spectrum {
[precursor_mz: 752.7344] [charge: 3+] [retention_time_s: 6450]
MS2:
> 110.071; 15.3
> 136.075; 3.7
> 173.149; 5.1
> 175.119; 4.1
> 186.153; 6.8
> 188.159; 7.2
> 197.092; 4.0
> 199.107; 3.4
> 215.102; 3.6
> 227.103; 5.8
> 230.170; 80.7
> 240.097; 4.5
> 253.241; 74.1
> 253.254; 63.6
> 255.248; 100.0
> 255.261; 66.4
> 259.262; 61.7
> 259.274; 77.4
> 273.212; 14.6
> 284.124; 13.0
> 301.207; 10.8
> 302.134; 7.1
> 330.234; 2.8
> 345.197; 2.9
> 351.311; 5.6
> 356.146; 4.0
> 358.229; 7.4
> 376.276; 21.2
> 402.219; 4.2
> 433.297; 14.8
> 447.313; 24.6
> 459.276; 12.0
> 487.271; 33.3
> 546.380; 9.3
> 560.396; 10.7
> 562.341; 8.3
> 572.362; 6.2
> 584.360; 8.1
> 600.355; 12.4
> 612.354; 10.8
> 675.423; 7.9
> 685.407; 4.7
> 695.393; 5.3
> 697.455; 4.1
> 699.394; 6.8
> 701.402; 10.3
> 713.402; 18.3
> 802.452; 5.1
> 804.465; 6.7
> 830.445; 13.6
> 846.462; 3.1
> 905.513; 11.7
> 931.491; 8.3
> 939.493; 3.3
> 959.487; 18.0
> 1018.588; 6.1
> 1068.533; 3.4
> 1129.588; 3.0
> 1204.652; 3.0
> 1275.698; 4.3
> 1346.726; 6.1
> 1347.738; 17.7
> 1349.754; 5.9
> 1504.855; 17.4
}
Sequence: (+229.16)-DGPLTPEEAEQYHLAK(+229.16) (fairly high, 90%)
Calculated monoisotopic mass: 2255.1840 Da
Error: -1.1 ppm
Source protein: Eukaryotic translation initiation factor 4 gamma 2 (MGAL_10B007327, A0A8B6GZN9)
Location: 209-224
Neutral mass: 2255.181 Da
Order not fixed by the main ion series: P3-L4, P6-E7, A9-Y12
Assignments:
376.276: y1
447.313: y2
560.396: y3
697.455: y4
345.197: b1
402.219: b2
612.354: b4
713.402: b5
939.493: b7
1068.533: b8
695.393: b5-H2O
584.360: a4
685.407: a5
110.071: immonium H
136.075: immonium Y
230.170: cleaved tag

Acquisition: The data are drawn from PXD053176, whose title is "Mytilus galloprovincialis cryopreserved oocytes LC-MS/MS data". The sample comes from Mytilus galloprovincialis. Proteolysis was carried out with trypsin. Data acquired on LTQ Orbitrap Elite.